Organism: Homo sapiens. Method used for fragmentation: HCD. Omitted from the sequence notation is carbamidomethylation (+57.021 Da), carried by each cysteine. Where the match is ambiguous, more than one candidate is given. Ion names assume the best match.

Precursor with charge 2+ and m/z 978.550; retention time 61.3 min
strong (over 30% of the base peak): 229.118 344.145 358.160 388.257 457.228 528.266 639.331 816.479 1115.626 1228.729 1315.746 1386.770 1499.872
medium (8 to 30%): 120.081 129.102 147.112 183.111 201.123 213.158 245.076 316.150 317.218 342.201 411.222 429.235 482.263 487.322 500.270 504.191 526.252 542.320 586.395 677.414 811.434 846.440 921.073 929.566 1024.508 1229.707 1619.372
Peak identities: y1+ +K (147.112); y3+ +AV (317.218); y4+ +A (388.257); y5+ +V (487.322); y6+ +V (586.395); y8+ +TE (816.479); y9+ +L (929.566); y11+ +DA (1115.626); y12+ +I (1228.729); y13+ +S (1315.746); y14+ +A (1386.770); y15+ +L (1499.872); b2+ +LD (229.118); b3+ +E (358.160); b4+ +V (457.228); y1-H2O+ (129.102); a2+ (201.123); a4+ (429.235); VL internal (213.158); DE internal (245.076); SID internal (316.150); EVL internal (342.201); DEV internal (344.145)
Suggested sequence: LDEVLASIDALTEVVAAVK
Confidence in the match: 99%
Alternatives: -
Mods: none
Elemental formula: C87H150N20O30
Monoisotopic mass: 1955.0827 Da
Intensity explained: 77%
Protein match: 2-Hydroxyacid oxidase 2 (HAO2, Q9NYQ3)